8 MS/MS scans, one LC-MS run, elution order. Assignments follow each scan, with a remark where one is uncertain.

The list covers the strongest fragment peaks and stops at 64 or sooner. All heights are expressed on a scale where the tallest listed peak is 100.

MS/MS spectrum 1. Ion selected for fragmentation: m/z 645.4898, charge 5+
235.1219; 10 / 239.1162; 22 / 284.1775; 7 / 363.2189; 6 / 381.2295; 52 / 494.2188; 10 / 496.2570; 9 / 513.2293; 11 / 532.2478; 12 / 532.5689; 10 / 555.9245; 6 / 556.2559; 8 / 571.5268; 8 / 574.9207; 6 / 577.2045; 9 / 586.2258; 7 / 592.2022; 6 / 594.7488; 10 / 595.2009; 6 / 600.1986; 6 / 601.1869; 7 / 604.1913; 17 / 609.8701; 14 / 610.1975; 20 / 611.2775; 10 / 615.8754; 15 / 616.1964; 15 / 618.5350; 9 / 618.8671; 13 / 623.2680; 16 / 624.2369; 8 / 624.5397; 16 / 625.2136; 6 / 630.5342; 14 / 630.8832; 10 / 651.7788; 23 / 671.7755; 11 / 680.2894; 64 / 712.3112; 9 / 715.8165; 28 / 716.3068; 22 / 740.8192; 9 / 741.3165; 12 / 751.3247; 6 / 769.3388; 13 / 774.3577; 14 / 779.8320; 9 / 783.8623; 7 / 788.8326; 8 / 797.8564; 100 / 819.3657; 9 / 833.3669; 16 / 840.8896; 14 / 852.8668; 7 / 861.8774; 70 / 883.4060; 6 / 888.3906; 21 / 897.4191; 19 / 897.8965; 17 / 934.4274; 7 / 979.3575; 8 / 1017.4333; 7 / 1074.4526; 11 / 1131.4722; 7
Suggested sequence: LKTDN[Deamidated]AGDQHGGGGGGGGGAGAAGGGGGGENYDDPHK (prob. 60%) / LKTDNAGDQ[Deamidated]HGGGGGGGGGAGAAGGGGGGENYDDPHK (prob. 10%)
Precursor neutral mass: 3222.413 Da
Peak assignments (top candidate): y3 (381.2295); y4 (496.2570); y5 (611.2775); y7 (888.3906); y8 (1017.4333); y9 (1074.4526); y10 (1131.4722); y11++ (594.7488); y12++ (623.2680); y13++ (651.7788); y14++ (680.2894); y16++ (751.3247); y17++ (779.8320); b16++ (712.3112); b17++ (740.8192); b17+++ (494.2188); b18++ (769.3388); b18+++ (513.2293); b19++ (797.8564); b20++ (833.3669); b21++ (861.8774); b21+++ (574.9207); y11-NH3++ (586.2258); y14-NH3++ (671.7755); b5-NH3 (556.2559); b10-H2O++ (532.2478); b19-H2O++ (788.8326); b21-H2O++ (852.8668); int(PH) (235.1219); b17++ M+1 (741.3165)

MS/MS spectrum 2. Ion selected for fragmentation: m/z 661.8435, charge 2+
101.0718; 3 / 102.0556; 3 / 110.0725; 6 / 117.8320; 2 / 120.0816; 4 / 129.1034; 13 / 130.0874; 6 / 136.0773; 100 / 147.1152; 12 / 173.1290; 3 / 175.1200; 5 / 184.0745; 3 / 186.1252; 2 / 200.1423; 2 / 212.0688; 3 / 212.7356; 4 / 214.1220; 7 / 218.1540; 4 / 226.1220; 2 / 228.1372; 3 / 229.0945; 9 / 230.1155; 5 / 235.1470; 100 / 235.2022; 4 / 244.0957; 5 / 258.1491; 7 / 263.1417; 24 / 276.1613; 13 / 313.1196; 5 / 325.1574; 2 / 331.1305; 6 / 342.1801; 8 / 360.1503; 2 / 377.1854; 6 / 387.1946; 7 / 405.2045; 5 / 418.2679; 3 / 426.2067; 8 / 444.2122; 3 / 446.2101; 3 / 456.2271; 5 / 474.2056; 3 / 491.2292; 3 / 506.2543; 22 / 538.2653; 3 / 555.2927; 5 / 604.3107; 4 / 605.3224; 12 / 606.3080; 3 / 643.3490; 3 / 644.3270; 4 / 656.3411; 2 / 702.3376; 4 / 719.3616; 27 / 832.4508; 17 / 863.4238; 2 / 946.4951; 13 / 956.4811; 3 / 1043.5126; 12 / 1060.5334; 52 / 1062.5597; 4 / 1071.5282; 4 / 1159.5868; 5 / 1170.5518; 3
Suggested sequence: YVNNLNVTEEK (prob. 99%)
Theoretical neutral mass: 1321.6514 Da | Mass error: +15.9 ppm | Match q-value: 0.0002 | Precursor neutral mass: 1321.672 Da | Residues the ladder does not order: none
Peak assignments: y1 (147.1152); y2 (276.1613); y3 (405.2045); y4 (506.2543); y5 (605.3224); y6 (719.3616); y7 (832.4508); y8 (946.4951); y9 (1060.5334); y10 (1159.5868); b2 (263.1417); b3 (377.1854); b4 (491.2292); b5 (604.3107); y1-H2O (129.1034); y1-NH3 (130.0874); y2-H2O (258.1491); y3-H2O (387.1946); y6-NH3 (702.3376); y9-NH3 (1043.5126); b3-NH3 (360.1503); b4-NH3 (474.2056); a2 (235.1470); int(VN-CO) (186.1252); int(NL-CO) (200.1423); int(VN) (214.1220); int(NL) (228.1372); int(NN) (229.0945); int(NNL) (342.1801); int(NVTE) (444.2122); int(NNLN) (456.2271); imm. E (102.0556); imm. Y (136.0773)

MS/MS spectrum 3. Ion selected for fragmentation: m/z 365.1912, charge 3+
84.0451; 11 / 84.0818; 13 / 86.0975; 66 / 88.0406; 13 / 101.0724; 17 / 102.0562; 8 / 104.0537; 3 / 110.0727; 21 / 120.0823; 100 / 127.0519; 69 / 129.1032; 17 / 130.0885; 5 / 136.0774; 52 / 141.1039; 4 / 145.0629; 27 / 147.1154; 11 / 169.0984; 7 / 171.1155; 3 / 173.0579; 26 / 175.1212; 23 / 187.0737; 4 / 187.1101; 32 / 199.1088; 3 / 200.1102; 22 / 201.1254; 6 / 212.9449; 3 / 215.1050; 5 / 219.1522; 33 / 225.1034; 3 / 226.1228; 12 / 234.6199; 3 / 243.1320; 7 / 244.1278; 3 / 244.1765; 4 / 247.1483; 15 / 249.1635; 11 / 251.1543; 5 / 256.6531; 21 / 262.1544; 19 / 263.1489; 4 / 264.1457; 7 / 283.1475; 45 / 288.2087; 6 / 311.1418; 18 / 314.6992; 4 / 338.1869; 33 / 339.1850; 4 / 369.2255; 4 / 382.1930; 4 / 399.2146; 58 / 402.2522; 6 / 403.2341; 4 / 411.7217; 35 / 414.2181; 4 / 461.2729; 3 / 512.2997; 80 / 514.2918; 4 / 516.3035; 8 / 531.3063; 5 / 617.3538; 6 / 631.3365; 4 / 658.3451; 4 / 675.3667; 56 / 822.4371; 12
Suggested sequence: GDVFYLHSR (prob. 99%)
Theoretical neutral mass: 1092.5352 Da | Mass error: +15.1 ppm | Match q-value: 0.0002 | Precursor neutral mass: 1092.552 Da | Residues the ladder does not order: G1-D2
Peak assignments: y1 (175.1212); y2 (262.1544); y3 (399.2146); y3++ (200.1102); y4 (512.2997); y4++ (256.6531); y5 (675.3667); y5++ (338.1869); y6 (822.4371); y6++ (411.7217); b2 (173.0579); y5-NH3 (658.3451); a2 (145.0629); int(DV-CO) (187.1101); int(DV) (215.1050); int(VF-CO) (219.1522); int(HS) (225.1034); int(VF) (247.1483); int(LH) (251.1543); int(FY-CO) (283.1475); int(FY) (311.1418); int(YLH) (414.2181); imm. L/I (86.0975); imm. D (88.0406); imm. H (110.0727); imm. F (120.0823); imm. Y (136.0774)

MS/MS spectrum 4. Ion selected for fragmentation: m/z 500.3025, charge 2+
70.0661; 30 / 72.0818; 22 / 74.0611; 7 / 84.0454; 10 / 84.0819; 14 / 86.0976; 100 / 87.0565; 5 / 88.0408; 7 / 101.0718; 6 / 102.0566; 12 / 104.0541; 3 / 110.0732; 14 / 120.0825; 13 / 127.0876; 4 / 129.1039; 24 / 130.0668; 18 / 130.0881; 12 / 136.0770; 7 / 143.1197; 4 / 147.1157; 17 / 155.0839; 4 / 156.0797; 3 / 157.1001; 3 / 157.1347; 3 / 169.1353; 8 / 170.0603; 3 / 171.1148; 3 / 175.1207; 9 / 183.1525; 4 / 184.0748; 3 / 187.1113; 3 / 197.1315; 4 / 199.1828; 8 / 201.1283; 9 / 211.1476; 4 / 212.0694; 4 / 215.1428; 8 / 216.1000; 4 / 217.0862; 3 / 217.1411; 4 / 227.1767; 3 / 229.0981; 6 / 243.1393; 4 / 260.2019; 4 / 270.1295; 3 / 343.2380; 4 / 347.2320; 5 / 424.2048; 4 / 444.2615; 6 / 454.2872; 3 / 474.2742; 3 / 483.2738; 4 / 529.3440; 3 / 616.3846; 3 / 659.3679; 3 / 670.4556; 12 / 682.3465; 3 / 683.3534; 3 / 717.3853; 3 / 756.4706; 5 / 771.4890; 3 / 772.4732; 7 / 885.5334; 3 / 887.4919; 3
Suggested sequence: NNTPLLSLK (prob. 85%)
Theoretical neutral mass: 998.5760 Da | Mass error: +14.4 ppm | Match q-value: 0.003 | Precursor neutral mass: 998.590 Da | Residues the ladder does not order: P4-L6
Peak assignments: y1 (147.1157); y2 (260.2019); y3 (347.2320); y6 (670.4556); y7 (771.4890); y8 (885.5334); b2 (229.0981); y1-H2O (129.1039); y1-NH3 (130.0881); b2-NH3 (212.0694); a1 (87.0565); imm. P (70.0661); imm. T (74.0611); imm. K-NH3 (84.0819); imm. L/I (86.0976)

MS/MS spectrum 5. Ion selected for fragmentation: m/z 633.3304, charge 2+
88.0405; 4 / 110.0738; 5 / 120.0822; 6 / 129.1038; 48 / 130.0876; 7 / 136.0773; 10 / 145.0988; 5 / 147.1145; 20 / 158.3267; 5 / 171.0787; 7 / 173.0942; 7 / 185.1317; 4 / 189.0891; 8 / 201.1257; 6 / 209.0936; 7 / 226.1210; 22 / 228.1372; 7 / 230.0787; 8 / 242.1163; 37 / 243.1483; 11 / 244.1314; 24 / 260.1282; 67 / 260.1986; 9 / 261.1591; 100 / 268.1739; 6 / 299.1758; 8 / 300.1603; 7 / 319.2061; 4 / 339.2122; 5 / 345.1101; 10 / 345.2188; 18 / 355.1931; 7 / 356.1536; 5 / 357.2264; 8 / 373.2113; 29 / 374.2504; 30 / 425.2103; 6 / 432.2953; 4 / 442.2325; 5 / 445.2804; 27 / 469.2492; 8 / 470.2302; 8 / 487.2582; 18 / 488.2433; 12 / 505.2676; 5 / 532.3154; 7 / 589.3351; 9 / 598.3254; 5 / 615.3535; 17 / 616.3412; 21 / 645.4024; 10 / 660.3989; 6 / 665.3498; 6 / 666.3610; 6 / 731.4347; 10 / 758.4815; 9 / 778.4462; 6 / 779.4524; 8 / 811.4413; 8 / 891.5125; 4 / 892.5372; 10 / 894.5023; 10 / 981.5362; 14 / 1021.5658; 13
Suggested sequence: DNDYINASLIK (prob. 85%)
Theoretical neutral mass: 1264.6299 Da | Mass error: +12.9 ppm | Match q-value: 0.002 | Precursor neutral mass: 1264.646 Da | Residues the ladder does not order: D1-N2, N6-L9
Peak assignments: y1 (147.1145); y2 (260.1986); y6 (645.4024); y7 (758.4815); b2 (230.0787); b3 (345.1101); y1-H2O (129.1038); y1-NH3 (130.0876); a1 (88.0405); imm. Y (136.0773)

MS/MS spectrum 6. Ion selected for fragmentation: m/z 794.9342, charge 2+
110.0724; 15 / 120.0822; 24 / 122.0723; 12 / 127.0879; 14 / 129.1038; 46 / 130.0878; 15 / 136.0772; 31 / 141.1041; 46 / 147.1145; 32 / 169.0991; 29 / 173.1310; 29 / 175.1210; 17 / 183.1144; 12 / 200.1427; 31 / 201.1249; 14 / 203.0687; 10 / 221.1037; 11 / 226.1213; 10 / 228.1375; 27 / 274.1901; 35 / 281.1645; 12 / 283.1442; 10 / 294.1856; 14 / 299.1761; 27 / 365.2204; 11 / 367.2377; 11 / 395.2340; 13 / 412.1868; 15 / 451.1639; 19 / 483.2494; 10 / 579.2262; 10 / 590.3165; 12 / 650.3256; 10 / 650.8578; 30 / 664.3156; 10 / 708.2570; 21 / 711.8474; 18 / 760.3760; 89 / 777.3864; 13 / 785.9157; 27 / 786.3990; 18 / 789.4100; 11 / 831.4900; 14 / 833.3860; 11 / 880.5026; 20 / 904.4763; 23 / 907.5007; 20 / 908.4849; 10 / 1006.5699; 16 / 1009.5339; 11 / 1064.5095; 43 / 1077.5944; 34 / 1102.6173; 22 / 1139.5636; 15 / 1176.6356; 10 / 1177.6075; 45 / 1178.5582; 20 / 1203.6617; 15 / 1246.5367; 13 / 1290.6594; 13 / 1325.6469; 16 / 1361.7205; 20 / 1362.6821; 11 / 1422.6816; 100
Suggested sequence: QVAIIC[Carbamidomethyl]GSGLGGLTDK (prob. 90%)
Theoretical neutral mass: 1587.8290 Da | Mass error: +15.6 ppm | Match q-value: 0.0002 | Precursor neutral mass: 1587.854 Da | Residues the ladder does not order: Q1-V2, G7-L10, G11-D15
Peak assignments: y1 (147.1145); y6 (590.3165); y10 (904.4763); y11 (1064.5095); y12 (1177.6075); y13 (1290.6594); y14 (1361.7205); b2 (228.1375); b3 (299.1761); y1-H2O (129.1038); y1-NH3 (130.0878); b3-H2O (281.1645); b4-NH3 (395.2340); a2 (200.1427); precursor-H2O++ (785.9157); precursor-NH3++ (786.3990)

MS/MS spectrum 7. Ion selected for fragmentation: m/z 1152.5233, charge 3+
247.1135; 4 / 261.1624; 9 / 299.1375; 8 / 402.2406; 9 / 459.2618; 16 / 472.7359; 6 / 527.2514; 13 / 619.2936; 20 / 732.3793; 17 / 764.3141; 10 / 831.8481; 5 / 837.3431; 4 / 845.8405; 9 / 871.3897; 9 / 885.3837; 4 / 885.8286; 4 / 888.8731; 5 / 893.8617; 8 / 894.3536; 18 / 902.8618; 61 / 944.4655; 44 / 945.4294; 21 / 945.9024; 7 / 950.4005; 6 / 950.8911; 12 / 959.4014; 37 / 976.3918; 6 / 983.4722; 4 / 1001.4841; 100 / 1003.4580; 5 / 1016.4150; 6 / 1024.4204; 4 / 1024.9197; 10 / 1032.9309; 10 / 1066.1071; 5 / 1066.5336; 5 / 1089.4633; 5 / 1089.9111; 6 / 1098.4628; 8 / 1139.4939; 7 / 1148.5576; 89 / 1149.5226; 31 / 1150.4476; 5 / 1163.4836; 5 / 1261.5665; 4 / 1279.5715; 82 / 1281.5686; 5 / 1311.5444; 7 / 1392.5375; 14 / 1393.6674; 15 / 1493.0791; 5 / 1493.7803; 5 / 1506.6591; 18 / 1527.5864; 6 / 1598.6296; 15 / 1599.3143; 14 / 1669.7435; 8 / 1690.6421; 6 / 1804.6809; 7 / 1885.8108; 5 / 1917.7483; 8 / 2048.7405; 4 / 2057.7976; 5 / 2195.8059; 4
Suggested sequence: LFPNSLDQTDM[Oxidation]HGDSEYN[Ammonia-loss]IMFGPDIC[Carbamidomethyl]GPGTK (prob. 10%) / LFPNSLDQ[Ammonia-loss]TDMHGDSEYNIM[Oxidation]FGPDIC[Carbamidomethyl]GPGTK (prob. 10%) / LFPN[Ammonia-loss]SLDQTDM[Oxidation]HGDSEYNIMFGPDIC[Carbamidomethyl]GPGTK (prob. 10%) / LFPNSLDQ[Ammonia-loss]TDM[Oxidation]HGDSEYNIMFGPDIC[Carbamidomethyl]GPGTK (prob. 5%)
Precursor neutral mass: 3454.548 Da
Peak assignments (top candidate): y4 (402.2406); y5 (459.2618); y6 (619.2936); y7 (732.3793); y9 (944.4655); y9++ (472.7359); y10 (1001.4841); y11 (1148.5576); y20++ (1089.4633); b2 (261.1624); y10-H2O (983.4722); y12-H2O (1261.5665); b16-NH3++ (893.8617); int(PNS) (299.1375); int(PNSLD) (527.2514)

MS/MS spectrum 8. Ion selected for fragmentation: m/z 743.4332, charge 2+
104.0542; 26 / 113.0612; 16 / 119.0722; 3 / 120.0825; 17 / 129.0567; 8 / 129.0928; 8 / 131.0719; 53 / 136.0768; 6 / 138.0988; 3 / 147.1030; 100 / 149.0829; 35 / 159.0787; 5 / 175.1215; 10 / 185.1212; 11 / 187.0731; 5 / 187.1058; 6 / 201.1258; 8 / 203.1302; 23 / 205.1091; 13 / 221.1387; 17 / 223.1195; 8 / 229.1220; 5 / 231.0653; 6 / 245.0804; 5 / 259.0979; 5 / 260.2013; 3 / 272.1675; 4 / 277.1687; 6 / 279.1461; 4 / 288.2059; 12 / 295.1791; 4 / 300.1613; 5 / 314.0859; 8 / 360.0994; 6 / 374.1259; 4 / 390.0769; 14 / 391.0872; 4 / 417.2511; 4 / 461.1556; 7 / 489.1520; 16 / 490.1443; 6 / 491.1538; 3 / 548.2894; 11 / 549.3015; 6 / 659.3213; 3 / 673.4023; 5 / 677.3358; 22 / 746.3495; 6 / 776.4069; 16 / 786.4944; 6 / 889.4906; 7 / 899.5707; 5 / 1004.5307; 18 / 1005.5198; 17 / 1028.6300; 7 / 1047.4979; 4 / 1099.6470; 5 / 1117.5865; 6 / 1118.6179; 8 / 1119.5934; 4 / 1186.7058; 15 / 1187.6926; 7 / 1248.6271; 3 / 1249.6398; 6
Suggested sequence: DAISAELLNWILK (prob. 90%)
Theoretical neutral mass: 1484.8239 Da | Mass error: +18.8 ppm | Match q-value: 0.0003 | Precursor neutral mass: 1484.852 Da | Residues the ladder does not order: D1-A2, N9-I11, L12-K13
Peak assignments: y2 (260.2013); y5 (673.4023); y6 (786.4944); y7 (899.5707); y8 (1028.6300); y9 (1099.6470); y10 (1186.7058); b2 (187.0731); b3 (300.1613); a2 (159.0787); a3 (272.1675)

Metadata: Species of origin: Homo sapiens. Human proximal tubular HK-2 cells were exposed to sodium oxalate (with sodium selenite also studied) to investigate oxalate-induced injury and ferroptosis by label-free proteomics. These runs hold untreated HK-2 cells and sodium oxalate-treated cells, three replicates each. The proteins were cleaved with trypsin. For these measurements the instrument was Q Exactive and fragmentation was done by HCD.